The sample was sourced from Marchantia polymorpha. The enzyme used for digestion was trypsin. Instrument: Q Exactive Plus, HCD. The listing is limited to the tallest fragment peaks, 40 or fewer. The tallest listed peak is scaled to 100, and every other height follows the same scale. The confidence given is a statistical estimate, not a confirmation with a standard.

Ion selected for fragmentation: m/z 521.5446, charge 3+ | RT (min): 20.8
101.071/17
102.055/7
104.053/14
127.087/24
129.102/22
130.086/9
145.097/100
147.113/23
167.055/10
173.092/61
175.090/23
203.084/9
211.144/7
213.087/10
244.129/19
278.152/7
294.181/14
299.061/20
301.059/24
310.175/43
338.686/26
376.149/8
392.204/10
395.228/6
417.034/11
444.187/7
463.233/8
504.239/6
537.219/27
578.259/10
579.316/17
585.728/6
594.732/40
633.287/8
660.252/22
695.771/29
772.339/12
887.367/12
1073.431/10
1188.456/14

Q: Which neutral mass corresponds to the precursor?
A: 1561.612 Da, which is the difference m/z − 1.00728 multiplied by 3.

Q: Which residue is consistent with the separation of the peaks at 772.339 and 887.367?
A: A gap of 115.028 fits aspartate (D), residue mass 115.027.

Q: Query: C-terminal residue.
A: K, lysine.

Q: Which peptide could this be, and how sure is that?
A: TAAMDGEDGHDANMK - 99%

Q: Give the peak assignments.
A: 145.097: a2+ | 173.092: b2+ | 594.732: y11++ | 695.771: y13++ | 537.219: y10++ | 147.113: y1+ | 175.090: internal AM-CO | 660.252: y12++ | 129.102: y1-H2O+ | 244.129: b3+ | 1188.456: y11+ | 104.053: Imm-M | 887.367: y8+ | 772.339: y7+ | 578.259: y5+ | 1073.431: y10+ | 203.084: internal AM | 130.086: y1-NH3+ | 463.233: y4+ | 278.152: y2+ | 102.055: Imm-E | 444.187: y8++ | 585.728: y11-H2O++